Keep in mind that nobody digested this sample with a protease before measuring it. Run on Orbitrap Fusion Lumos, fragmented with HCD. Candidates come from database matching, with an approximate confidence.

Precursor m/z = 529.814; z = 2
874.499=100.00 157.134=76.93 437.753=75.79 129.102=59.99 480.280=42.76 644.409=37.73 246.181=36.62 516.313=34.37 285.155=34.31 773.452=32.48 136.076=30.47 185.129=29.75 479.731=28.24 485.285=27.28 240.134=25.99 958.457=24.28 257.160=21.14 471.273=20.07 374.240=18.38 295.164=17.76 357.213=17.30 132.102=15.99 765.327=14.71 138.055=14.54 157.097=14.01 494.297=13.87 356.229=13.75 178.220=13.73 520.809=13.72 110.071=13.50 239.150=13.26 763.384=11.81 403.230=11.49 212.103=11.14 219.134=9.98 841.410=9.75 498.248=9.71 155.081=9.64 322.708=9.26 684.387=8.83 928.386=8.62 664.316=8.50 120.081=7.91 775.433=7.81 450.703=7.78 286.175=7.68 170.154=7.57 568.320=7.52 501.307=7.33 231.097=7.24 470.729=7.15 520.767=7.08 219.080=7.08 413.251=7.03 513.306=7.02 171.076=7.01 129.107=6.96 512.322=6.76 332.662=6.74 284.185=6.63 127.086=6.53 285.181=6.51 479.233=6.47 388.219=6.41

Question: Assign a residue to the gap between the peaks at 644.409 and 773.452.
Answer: Observed 129.043, residue mass 129.043, matched to glutamate (E).

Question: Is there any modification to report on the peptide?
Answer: None to report.

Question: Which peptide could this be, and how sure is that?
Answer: AITEKLERV - secure

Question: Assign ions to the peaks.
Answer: {"157.134": "a2", "185.129": "b2", "231.097": "internal-TE", "257.160": "y2-17", "286.175": "b3", "322.708": "y5^2+", "403.230": "y3", "437.753": "y7^2+", "471.273": "b8^2+", "485.285": "y8-18^2+", "494.297": "y8^2+", "516.313": "y4", "520.809": "p-18^2+", "644.409": "y5", "773.452": "y6", "874.499": "y7"}

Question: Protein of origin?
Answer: Utrophin (UTRN, P46939), residues 2305 to 2313.

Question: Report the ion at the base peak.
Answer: Identity of m/z 874.499: y7 - the last 7 residues (TEKLERV), charge 1+.

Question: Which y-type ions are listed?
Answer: y3, y4, y5, y6, y7 and y8.